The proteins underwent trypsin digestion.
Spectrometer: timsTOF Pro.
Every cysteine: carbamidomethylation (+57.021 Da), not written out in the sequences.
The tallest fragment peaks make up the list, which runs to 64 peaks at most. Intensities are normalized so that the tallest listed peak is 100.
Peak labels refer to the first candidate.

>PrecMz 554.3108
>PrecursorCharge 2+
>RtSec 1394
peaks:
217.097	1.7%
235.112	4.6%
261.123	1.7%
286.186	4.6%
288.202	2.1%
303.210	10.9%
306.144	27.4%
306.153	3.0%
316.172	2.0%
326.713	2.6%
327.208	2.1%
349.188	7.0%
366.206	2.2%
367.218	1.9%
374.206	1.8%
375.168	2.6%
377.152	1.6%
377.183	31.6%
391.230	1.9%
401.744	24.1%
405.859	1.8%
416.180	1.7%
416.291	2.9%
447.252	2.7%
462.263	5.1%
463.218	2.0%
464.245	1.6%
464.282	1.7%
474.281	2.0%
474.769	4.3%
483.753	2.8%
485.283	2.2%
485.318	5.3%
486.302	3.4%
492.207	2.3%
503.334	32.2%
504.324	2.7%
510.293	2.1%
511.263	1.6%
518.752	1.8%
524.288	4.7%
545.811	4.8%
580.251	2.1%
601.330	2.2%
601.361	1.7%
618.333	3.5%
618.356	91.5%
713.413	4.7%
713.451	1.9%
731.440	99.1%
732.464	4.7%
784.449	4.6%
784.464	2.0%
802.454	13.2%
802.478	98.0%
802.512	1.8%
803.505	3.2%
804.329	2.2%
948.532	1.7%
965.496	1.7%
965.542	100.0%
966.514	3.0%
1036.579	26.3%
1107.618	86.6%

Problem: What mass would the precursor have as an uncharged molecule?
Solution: Using (m/z − 1.00728) × 2, the mass is 1106.607 Da.

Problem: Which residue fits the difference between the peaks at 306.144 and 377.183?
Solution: A gap of 71.039 fits alanine (A), residue mass 71.037.

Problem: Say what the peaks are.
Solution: 286.19 y2-NH3, 303.21 y2, 306.14 b3, 349.19 a4, 377.18 b4, 401.74 y7(2+), 463.22 internal YALD, 485.32 y4-H2O, 486.30 y4-NH3, 503.33 y4, 601.33 y5-NH3, 618.36 y5, 731.44 y6, 784.46 y7-H2O, 802.48 y7, 965.54 y8, 1036.58 y9, 1107.62 parent

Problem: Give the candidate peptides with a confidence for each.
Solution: AAYALDSLKR, firm, 99%

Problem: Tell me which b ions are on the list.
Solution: b3 and b4.

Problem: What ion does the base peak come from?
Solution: m/z 965.542 is y8: the last 8 residues (YALDSLKR), charge 1+.